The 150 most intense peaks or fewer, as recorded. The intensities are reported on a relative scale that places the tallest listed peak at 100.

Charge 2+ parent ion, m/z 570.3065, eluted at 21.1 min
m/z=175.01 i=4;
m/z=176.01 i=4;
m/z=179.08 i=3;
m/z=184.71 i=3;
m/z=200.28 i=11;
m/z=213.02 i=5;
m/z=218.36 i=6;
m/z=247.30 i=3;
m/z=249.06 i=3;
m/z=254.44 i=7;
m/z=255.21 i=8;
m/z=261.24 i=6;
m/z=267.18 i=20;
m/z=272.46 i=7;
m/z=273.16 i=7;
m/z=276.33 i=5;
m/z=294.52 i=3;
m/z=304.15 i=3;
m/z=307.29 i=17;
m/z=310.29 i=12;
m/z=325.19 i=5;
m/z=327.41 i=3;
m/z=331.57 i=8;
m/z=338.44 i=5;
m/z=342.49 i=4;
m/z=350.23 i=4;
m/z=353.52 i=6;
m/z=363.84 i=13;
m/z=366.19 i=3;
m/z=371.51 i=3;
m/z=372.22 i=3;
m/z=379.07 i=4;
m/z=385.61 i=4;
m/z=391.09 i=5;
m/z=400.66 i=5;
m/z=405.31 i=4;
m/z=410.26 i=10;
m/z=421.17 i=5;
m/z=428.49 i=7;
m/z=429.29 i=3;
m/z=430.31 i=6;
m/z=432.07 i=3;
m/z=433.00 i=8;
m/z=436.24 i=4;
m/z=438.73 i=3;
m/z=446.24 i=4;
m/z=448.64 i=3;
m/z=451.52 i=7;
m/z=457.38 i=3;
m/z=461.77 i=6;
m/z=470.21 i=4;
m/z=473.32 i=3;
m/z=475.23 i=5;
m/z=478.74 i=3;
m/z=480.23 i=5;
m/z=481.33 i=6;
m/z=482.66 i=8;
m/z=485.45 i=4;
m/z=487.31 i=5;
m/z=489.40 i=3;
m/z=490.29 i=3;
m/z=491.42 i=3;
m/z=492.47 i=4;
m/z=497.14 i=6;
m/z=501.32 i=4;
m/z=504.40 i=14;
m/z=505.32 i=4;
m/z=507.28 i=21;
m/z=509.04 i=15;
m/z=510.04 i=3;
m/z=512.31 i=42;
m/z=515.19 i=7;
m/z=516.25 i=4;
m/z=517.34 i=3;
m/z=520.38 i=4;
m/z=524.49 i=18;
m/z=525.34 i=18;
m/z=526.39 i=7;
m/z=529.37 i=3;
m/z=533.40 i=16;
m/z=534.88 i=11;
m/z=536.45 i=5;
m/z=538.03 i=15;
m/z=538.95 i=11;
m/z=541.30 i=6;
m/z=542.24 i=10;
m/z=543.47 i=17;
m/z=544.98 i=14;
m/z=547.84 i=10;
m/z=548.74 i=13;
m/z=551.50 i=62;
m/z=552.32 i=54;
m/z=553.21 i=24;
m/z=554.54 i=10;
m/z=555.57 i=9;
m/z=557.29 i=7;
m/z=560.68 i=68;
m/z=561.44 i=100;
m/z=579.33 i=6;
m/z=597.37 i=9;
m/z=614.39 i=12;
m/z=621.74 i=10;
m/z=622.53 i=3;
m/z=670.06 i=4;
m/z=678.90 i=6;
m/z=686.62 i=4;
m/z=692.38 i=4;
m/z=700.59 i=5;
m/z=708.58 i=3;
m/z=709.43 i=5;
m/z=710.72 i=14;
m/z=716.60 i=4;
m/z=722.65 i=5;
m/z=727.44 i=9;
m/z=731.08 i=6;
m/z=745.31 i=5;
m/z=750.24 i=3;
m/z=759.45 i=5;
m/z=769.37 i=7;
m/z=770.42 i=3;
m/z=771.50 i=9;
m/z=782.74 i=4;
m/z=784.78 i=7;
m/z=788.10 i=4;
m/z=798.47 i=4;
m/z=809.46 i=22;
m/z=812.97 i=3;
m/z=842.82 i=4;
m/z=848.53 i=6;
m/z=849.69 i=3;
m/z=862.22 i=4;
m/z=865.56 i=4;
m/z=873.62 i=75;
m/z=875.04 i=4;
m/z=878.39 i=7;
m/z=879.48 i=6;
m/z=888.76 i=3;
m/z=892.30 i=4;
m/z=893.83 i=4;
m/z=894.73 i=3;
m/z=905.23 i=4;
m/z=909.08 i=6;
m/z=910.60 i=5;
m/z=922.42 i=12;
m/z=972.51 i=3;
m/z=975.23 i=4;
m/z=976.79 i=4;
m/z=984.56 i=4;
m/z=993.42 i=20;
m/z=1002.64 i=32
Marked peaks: y4 430.31; y5 543.47; y8 873.62; y9 1002.64; b2 267.18; b5 597.37; b7 809.46; b8 922.42; y2-H2O 200.28; y9-H2O 984.56; b5-H2O 579.33; b6-H2O 692.38; prec-H2O(2+) 561.44
Shortlist:
* HENSELVLAK	99%
Modified residues: none; Calculated mass: 1138.5982 Da; Precursor error: +0.2 ppm; Matched intensity: 23%; Bond coverage: 6 of 9; Protein: S-methyl-5'-thioadenosine phosphorylase (BN1708_012367, A0A0G4L973); Neutral mass: 1138.598 Da; Order not fixed by the main ion series: N3-E5, A9-K10

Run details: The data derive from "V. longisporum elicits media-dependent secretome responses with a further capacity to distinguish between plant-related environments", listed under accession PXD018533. The analysed material came from Verticillium longisporum. Conditions of this sample: strain: Vl43; material: culture supernatant (exoproteome); medium: simulated xylem medium; time: 4 days in test medium after 4 days pre-culture. Digest: trypsin. Precursors were fragmented using CID; instrument: LTQ Orbitrap Velos. Fragments were measured at unit resolution, so match them within 0.5 m/z.